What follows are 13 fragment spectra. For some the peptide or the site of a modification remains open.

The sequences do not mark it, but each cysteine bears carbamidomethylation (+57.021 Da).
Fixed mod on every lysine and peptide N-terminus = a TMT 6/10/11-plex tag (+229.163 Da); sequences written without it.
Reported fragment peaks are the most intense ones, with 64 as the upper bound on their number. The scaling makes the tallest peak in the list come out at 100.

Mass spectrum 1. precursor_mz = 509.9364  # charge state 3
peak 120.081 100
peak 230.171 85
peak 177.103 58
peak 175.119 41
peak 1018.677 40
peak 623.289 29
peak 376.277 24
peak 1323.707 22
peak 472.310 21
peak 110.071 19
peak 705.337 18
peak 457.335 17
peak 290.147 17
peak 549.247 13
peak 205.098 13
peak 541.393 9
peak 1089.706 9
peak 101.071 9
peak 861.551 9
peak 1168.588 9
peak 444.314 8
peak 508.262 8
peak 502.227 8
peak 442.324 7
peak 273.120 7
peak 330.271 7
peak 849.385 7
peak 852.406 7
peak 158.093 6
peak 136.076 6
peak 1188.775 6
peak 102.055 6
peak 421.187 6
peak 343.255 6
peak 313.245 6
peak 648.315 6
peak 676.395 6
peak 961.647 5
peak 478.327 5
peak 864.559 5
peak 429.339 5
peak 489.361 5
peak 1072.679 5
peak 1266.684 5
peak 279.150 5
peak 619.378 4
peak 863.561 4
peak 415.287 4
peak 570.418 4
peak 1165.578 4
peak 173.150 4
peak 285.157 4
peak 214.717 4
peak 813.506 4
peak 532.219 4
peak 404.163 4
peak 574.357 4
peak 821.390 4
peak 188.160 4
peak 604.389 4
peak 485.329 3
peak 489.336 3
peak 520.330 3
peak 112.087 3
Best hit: unassigned
Measured neutral mass: 1526.787 Da

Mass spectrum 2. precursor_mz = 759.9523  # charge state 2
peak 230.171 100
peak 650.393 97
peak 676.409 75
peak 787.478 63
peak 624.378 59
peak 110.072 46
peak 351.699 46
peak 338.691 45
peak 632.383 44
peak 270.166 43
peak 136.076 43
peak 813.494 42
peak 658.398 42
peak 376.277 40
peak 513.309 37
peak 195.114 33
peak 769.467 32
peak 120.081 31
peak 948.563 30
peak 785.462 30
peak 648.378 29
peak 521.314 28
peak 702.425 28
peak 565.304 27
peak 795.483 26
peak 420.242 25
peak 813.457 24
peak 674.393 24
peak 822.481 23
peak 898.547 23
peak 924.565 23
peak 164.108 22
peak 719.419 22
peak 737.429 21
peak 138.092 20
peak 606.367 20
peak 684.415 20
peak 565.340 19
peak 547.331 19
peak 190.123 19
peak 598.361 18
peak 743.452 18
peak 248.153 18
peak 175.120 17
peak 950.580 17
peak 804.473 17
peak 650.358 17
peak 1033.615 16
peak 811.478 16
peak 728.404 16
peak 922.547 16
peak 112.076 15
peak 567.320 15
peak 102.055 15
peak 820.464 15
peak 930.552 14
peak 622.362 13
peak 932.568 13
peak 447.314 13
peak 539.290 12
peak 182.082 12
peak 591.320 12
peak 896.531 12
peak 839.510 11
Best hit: unassigned
Measured neutral mass: 1517.890 Da

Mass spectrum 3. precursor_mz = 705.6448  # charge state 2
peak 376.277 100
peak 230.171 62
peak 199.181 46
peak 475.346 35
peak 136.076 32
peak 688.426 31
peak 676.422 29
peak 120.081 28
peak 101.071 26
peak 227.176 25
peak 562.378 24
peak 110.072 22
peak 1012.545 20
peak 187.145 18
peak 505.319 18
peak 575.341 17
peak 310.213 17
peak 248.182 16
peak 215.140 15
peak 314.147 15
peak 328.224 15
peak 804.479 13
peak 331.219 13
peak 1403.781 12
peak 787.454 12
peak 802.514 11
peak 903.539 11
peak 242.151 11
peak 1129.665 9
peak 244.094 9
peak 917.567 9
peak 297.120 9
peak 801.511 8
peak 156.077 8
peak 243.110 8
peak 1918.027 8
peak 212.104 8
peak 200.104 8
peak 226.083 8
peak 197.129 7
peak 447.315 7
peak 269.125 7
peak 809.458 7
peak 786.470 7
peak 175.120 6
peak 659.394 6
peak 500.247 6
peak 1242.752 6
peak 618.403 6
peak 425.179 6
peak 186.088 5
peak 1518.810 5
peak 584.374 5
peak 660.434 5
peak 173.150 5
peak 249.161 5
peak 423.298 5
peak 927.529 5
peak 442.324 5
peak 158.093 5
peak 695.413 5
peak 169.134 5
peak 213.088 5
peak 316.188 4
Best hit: unknown
Measured neutral mass: 1409.275 Da

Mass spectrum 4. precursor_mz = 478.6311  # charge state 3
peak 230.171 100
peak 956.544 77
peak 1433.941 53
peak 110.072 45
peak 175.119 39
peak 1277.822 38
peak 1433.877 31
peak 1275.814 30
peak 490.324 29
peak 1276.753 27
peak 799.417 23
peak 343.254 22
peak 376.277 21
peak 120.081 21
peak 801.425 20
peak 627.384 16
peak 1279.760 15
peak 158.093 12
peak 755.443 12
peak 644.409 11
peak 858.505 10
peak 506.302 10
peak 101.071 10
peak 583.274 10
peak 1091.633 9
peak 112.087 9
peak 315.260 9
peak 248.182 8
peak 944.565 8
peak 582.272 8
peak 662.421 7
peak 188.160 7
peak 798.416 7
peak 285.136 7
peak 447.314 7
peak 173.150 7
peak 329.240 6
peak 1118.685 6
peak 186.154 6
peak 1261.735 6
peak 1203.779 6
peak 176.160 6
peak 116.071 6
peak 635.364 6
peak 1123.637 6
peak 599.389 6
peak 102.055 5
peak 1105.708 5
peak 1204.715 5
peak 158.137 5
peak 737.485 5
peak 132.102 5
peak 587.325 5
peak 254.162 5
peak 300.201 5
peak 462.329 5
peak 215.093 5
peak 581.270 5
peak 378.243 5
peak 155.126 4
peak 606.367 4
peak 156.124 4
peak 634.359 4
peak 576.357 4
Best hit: LFHQFKR, moderate, 75%
Measured neutral mass: 1432.871 Da
Matched peaks:
ion	m/z
y1+	175.119
y5+	944.565
y6+	1091.633
b1+	343.254
b2+	490.324
b3+	627.384
b4+	755.443
y1-NH3+	158.093
y3-NH3+	662.421
a1+	315.260
a2+	462.329
a3+	599.389
precursor+	1433.877
immonium Q	101.071
immonium H	110.072
immonium R-NH3	112.087
immonium F	120.081
cleaved tag	230.171

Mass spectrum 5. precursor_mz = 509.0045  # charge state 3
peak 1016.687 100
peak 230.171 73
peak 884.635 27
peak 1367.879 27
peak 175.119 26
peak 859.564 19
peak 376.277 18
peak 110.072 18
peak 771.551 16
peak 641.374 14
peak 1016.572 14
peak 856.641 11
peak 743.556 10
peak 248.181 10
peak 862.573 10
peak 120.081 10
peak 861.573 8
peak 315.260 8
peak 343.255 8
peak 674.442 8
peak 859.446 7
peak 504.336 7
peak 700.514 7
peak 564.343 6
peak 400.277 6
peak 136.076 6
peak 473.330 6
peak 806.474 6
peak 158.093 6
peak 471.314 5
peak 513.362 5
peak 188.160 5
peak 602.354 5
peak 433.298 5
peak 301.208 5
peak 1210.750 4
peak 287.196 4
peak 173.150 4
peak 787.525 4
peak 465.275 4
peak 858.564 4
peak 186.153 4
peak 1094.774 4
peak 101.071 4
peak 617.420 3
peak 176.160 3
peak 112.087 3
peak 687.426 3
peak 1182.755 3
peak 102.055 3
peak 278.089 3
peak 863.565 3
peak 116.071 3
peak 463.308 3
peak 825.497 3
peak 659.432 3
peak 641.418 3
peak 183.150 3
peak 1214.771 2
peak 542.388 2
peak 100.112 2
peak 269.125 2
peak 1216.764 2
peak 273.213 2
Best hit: IKAIPIQQR, high, 85%
Chemical formula: C64[13C]8H127N17[15N]2O16
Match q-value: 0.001
Protein match: Utrophin (UTRN, P46939)
Measured neutral mass: 1523.992 Da
Matched peaks:
ion	m/z
y1+	175.119
y5+	641.374
y7+	825.497
y8+	1182.755
b1+	343.255
b2+	700.514
b3+	771.551
b4+	884.635
b6+	1094.774
y1-NH3+	158.093
a1+	315.260
a3+	743.556
a4+	856.641
internal KAI	542.388
immonium Q	101.071
immonium R-NH3	112.087
cleaved tag	230.171

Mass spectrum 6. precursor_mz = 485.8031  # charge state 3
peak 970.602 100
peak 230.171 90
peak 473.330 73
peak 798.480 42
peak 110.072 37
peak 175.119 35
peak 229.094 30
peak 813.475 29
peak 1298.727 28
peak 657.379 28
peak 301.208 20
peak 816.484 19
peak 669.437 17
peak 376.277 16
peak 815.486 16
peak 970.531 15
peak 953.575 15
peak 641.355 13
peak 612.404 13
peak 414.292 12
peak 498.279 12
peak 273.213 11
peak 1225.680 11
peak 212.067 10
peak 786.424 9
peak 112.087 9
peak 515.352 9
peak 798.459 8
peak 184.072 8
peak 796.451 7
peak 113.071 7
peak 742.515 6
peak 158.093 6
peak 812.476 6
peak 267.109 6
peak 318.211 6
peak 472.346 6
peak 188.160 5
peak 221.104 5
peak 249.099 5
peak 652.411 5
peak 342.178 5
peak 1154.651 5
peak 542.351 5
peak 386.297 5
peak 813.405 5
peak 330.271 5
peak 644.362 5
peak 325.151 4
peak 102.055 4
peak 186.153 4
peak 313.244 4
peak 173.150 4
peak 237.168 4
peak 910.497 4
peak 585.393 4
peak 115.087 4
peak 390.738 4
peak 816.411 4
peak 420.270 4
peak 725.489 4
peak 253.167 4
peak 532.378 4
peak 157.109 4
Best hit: no peptide assigned
Measured neutral mass: 1454.387 Da

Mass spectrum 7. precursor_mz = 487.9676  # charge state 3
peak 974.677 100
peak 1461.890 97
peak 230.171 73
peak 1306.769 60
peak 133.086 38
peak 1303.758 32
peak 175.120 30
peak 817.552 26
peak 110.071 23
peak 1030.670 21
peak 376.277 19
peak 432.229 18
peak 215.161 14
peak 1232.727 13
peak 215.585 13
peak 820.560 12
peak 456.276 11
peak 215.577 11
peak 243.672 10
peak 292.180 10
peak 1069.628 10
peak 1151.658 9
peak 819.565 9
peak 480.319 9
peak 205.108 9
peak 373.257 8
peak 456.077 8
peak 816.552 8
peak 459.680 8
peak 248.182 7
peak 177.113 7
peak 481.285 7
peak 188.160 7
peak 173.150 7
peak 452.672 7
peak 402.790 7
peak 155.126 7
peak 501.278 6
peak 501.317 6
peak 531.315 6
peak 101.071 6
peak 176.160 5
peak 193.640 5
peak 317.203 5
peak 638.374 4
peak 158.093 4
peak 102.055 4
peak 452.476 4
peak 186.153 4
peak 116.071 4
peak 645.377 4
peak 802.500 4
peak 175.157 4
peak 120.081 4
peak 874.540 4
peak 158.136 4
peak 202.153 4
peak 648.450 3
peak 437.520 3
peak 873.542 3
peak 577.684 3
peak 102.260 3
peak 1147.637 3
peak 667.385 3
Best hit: SDAPKEK, low, 55%
Measured neutral mass: 1460.881 Da
Matched peaks:
ion	m/z
y1+	376.277
y4++	480.319
y5+	1030.670
b1+	317.203
b2+	432.229
precursor+	1461.890
immonium E	102.055
cleaved tag	230.171

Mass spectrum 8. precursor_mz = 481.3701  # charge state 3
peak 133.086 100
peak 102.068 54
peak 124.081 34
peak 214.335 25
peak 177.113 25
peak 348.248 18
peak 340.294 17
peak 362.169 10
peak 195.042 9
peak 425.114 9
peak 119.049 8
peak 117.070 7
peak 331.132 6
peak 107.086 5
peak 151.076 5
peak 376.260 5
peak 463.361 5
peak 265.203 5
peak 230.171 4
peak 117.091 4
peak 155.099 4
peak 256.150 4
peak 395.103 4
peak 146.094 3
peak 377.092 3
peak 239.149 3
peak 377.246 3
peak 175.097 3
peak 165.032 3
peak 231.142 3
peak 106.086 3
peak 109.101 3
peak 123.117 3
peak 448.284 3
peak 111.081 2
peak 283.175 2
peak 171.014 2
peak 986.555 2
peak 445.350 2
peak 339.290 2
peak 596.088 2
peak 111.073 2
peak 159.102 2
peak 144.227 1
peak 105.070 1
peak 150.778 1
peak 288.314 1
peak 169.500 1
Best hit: no reliable match
Measured neutral mass: 1441.088 Da

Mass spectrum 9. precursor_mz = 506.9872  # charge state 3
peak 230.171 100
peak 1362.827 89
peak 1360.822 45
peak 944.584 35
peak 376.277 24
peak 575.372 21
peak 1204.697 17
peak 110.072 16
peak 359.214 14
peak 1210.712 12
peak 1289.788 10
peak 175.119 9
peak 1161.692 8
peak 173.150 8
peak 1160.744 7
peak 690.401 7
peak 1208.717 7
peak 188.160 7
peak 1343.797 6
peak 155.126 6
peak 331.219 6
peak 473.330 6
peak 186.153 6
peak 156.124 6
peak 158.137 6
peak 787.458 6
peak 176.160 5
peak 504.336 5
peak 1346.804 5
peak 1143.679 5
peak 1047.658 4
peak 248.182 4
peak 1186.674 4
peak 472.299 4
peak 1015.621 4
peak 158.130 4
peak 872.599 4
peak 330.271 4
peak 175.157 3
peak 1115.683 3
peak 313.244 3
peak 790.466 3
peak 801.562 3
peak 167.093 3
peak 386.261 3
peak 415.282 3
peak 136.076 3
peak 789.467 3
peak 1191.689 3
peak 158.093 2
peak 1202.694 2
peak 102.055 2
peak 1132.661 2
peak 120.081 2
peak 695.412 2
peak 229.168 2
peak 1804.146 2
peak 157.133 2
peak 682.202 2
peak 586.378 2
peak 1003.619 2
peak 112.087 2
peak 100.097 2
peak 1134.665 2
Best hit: ELKDAQK, high, 95%
Chemical formula: C59[13C]12H122N13[15N]3O19
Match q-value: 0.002
Protein match: Structural maintenance of chromosomes protein 2 (SMC2, O95347)
Measured neutral mass: 1517.940 Da
Matched peaks:
ion	m/z
y1+	376.277
y2+	504.336
y3+	575.372
y4+	690.401
y5+	1047.658
y6+	1160.744
b1+	359.214
b2+	472.299
b3++	415.282
b4+	944.584
b5+	1015.621
b6+	1143.679
a1+	331.219
a3+	801.562
a6+	1115.683
internal LKD	586.378
immonium E	102.055
cleaved tag	230.171

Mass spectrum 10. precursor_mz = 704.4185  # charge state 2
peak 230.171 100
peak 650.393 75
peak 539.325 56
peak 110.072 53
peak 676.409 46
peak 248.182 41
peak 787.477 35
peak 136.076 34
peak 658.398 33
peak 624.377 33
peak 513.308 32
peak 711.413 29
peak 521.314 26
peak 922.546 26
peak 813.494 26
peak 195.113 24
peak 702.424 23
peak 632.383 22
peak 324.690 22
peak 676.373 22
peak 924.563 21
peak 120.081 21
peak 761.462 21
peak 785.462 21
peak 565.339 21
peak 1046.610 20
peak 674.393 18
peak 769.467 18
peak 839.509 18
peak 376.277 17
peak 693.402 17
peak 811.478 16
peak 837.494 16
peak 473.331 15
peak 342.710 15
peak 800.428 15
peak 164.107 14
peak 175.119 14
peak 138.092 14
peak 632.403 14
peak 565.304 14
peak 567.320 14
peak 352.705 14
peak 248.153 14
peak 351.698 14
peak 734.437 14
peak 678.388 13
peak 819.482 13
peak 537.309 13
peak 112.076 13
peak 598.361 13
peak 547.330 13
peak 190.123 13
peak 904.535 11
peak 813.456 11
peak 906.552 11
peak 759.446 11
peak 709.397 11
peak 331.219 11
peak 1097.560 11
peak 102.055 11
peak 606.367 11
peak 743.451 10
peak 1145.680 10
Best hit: unidentified
Measured neutral mass: 1406.822 Da

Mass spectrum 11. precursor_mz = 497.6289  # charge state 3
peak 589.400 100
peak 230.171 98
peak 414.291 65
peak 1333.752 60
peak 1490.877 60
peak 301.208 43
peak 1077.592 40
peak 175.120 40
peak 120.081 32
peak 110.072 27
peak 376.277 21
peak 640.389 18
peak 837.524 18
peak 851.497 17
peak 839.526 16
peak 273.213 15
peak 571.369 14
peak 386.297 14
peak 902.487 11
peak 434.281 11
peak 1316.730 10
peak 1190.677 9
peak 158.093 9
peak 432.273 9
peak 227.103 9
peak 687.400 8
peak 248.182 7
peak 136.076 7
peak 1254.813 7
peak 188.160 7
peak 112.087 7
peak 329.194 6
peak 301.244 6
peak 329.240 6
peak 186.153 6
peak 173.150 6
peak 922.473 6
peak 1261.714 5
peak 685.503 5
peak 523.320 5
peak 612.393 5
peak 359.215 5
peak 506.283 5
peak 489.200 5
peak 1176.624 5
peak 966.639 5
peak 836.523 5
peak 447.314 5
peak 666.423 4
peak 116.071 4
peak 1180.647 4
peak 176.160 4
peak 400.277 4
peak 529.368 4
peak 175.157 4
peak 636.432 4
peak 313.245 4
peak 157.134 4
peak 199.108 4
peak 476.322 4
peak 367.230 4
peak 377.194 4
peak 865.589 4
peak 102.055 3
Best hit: no peptide assigned
Measured neutral mass: 1489.865 Da

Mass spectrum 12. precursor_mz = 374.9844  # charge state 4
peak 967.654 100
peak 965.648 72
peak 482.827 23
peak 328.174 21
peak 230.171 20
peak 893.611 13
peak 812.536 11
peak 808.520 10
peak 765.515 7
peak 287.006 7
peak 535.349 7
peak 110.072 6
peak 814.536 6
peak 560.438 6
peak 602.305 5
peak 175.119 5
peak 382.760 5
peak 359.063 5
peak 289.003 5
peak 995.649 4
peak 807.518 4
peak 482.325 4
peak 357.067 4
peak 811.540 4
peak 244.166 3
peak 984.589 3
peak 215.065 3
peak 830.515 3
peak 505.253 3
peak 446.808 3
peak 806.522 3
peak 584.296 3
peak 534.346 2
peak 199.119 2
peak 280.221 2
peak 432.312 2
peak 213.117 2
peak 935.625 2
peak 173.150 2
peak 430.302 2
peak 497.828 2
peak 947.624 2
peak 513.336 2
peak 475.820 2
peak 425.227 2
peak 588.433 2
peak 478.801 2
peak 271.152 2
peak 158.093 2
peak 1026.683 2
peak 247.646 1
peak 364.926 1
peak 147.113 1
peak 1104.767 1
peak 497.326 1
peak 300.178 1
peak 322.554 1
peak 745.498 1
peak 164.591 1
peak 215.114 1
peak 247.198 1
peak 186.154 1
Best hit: unknown
Measured neutral mass: 1495.908 Da

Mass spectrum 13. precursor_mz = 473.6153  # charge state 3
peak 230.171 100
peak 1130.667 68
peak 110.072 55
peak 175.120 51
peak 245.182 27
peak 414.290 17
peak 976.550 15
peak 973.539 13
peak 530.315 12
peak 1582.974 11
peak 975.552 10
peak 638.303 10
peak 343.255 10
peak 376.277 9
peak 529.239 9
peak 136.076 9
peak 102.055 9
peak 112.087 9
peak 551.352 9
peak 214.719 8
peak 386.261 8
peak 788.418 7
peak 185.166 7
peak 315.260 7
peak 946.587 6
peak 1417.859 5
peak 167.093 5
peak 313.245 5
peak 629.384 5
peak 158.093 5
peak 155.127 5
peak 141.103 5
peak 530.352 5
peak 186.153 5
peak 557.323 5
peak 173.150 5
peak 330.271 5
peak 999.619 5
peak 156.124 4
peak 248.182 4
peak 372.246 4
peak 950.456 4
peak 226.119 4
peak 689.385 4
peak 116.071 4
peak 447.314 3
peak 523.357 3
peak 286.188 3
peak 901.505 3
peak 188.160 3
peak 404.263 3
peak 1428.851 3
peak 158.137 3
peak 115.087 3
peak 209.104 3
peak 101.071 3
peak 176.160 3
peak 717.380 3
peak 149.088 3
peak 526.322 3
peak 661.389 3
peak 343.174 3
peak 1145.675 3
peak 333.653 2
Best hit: unknown
Measured neutral mass: 1417.824 Da

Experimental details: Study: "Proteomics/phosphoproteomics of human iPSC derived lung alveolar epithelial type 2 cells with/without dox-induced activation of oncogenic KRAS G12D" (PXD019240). Organism of origin: Homo sapiens. Enzyme: trypsin. Spectrometer: Q Exactive HF-X. Charge deconvolution was applied to those fragments whose charge was readable.